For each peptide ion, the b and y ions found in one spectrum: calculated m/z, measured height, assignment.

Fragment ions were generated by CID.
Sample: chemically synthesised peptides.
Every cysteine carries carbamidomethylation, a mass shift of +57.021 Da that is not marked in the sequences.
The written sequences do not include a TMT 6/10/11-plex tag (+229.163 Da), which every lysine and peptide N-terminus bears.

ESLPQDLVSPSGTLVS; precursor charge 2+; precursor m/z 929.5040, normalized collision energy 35
[
    446.245 | 0.02 b2
    559.329 | 0.11 b3
    660.356 | 0.16 y7
    747.388 | 0.70 y8
    784.440 | 0.03 b5
    846.457 | 0.03 y9
    899.467 | 0.02 b6
    1012.551 | 0.06 b7
    1074.568 | 0.01 y11
    1111.620 | 1.00 b8
    1198.652 | 0.24 b9
    1299.679 | 0.07 y13
]

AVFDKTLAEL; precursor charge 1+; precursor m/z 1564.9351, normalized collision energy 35
[
    547.344 | 0.01 b3
    662.371 | 0.21 b4
    903.571 | 0.41 y6
    1018.598 | 0.06 y7
    1019.629 | 0.19 b5
    1120.677 | 0.24 b6
    1165.667 | 0.10 y8
    1233.761 | 0.46 b7
    1264.735 | 0.08 y9
    1304.798 | 0.65 b8
    1433.840 | 1.00 b9
]

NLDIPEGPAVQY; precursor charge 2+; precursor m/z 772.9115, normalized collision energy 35
[
    310.140 | 0.09 y2
    409.208 | 0.01 y3
    572.324 | 0.04 b3
    577.298 | 0.05 y5
    634.320 | 0.15 y6
    685.408 | 1.00 b4
    763.362 | 0.05 y7
    860.415 | 0.89 y8
    911.504 | 0.20 b6
    968.525 | 0.08 b7
    973.499 | 0.02 y9
    1136.615 | 0.04 b9
    1235.683 | 0.30 b10
]

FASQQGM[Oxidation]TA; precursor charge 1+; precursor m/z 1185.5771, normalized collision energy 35
[
    377.239 | 0.07 b1
    448.276 | 0.17 b2
    523.218 | 0.01 y5
    535.308 | 0.14 b3
    651.277 | 0.01 y6
    663.366 | 0.48 b4
    738.309 | 0.07 y7
    791.425 | 1.00 b5
    809.346 | 0.15 y8
    848.446 | 0.39 b6
    995.482 | 0.51 b7
    1096.529 | 0.86 b8
]

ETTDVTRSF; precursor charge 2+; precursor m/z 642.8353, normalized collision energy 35
[
    253.118 | 0.03 y2
    359.213 | 0.10 b1
    409.219 | 0.02 y3
    460.260 | 0.05 b2
    463.733 | 0.01 y8^2
    510.267 | 0.04 y4
    516.780 | 0.33 b7^2
    560.296 | 0.19 b8^2
    561.308 | 0.06 b3
    609.336 | 0.85 y5
    676.335 | 1.00 b4
    724.362 | 0.03 y6
    775.404 | 0.19 b5
    825.410 | 0.05 y7
    876.451 | 0.09 b6
    926.458 | 0.13 y8
]

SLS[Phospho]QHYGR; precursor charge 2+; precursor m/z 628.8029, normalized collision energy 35
[
    175.119 | 0.01 y1
    232.140 | 0.18 y2
    266.635 | 0.02 y4^2
    317.202 | 0.14 b1
    395.204 | 0.46 y3
    414.163 | 0.03 y6^2
    430.286 | 0.29 b2
    431.705 | 0.09 b5^2
    470.705 | 0.10 y7^2
    513.236 | 0.24 b6^2
    532.263 | 0.56 y4
    541.747 | 0.20 b7^2
    597.285 | 0.57 b3
    660.321 | 1.00 y5
    725.343 | 0.15 b4
    827.320 | 0.21 y6
    862.402 | 0.29 b5
    940.404 | 0.05 y7
    1025.465 | 0.24 b6
    1082.487 | 0.19 b7
]

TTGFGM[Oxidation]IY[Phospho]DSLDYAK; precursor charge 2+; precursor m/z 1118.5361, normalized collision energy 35
[
    331.218 | 0.04 b1
    376.276 | 0.25 y1
    432.266 | 0.08 b2
    447.313 | 0.19 y2
    489.287 | 0.10 b3
    520.777 | 0.01 y7^2
    610.376 | 0.98 y3
    636.355 | 0.17 b4
    693.377 | 0.15 b5
    725.403 | 0.18 y4
    772.351 | 0.02 y10^2
    838.487 | 0.07 y5
    840.412 | 0.14 b6
    874.396 | 0.04 y12^2
    902.907 | 0.01 y13^2
    925.519 | 1.00 y6
    953.496 | 0.17 b7
    1040.546 | 0.23 y7
    1196.526 | 0.07 b8
    1283.576 | 0.13 y8
    1311.553 | 0.45 b9
    1396.660 | 0.08 y9
    1398.585 | 0.02 b10
    1511.669 | 0.04 b11
    1543.695 | 0.04 y10
    1600.717 | 0.11 y11
    1626.696 | 0.43 b12
    1747.785 | 0.04 y12
    1789.759 | 0.07 b13
    1804.807 | 0.05 y13
    1860.797 | 0.10 b14
    1905.854 | 0.06 y14
]

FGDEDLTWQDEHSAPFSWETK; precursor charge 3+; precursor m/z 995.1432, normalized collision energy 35
[
    377.239 | 0.05 b1
    774.388 | 0.02 y11^2
    793.357 | 0.09 b5
    831.902 | 0.01 y12^2
    879.477 | 0.03 y5
    895.931 | 0.48 y13^2
    1039.495 | 0.02 y15^2
    1052.976 | 0.05 b16^2
    1096.492 | 0.10 b17^2
    1123.599 | 1.00 y7
    1153.550 | 0.02 y17^2
    1193.568 | 0.06 b8
    1194.636 | 0.29 y8
    1218.071 | 0.06 y18^2
    1254.053 | 0.05 b19^2
    1281.668 | 0.25 y9
    1304.577 | 0.05 b20^2
    1321.626 | 0.07 b9
    1418.727 | 0.05 y10
    1436.653 | 0.22 b10
    1547.769 | 0.02 y11
    1565.696 | 0.19 b11
    1662.796 | 0.02 y12
    1702.755 | 0.01 b12
    1860.824 | 0.02 b14
]

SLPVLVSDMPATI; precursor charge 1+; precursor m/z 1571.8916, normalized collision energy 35
[
    527.339 | 0.01 b3
    626.407 | 0.15 b4
    739.492 | 0.27 b5
    838.560 | 0.37 b6
    925.592 | 0.09 b7
    1040.619 | 1.00 b8
    1142.613 | 0.03 y11
    1171.659 | 0.63 b9
    1268.712 | 0.03 b10
    1339.749 | 0.11 b11
    1440.797 | 0.14 b12
]

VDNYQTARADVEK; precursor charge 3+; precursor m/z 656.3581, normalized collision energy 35
[
    329.239 | 0.08 b1
    376.276 | 0.16 y1
    444.266 | 0.44 b2
    473.780 | 0.02 y6^2
    505.318 | 0.16 y2
    509.298 | 0.02 y7^2
    558.308 | 0.09 b3
    559.822 | 0.06 y8^2
    589.312 | 0.17 b8^2
    604.387 | 0.58 y3
    623.851 | 0.05 y9^2
    624.830 | 0.07 b9^2
    682.344 | 0.70 b10^2
    705.383 | 0.07 y10^2
    719.414 | 0.14 y4
    721.372 | 0.10 b4
    731.878 | 0.07 b11^2
    762.404 | 1.00 y11^2
    790.451 | 0.19 y5
    796.399 | 0.26 b12^2
    819.918 | 0.43 y12^2
    849.430 | 0.12 b5
    950.478 | 0.05 b6
    1021.515 | 0.03 b7
    1363.680 | 0.01 b10
]

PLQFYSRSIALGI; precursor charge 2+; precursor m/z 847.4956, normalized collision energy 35
[
    373.245 | 0.01 y4
    440.307 | 0.09 b2
    490.282 | 0.01 y9^2
    561.319 | 0.14 b7^2
    568.366 | 0.21 b3
    573.361 | 0.01 y6
    604.835 | 0.16 b8^2
    627.846 | 0.02 y11^2
    661.377 | 0.28 b9^2
    684.388 | 0.02 y12^2
    696.896 | 0.92 b10^2
    715.434 | 0.18 b4
    729.462 | 0.07 y7
    753.438 | 1.00 b11^2
    781.948 | 0.52 b12^2
    816.494 | 0.20 y8
    878.497 | 0.14 b5
    965.529 | 0.06 b6
    979.557 | 0.14 y9
    1121.630 | 0.02 b7
    1126.625 | 0.19 y10
    1208.662 | 0.02 b8
    1254.684 | 0.16 y11
    1321.747 | 0.06 b9
    1367.768 | 0.05 y12
    1392.784 | 0.07 b10
]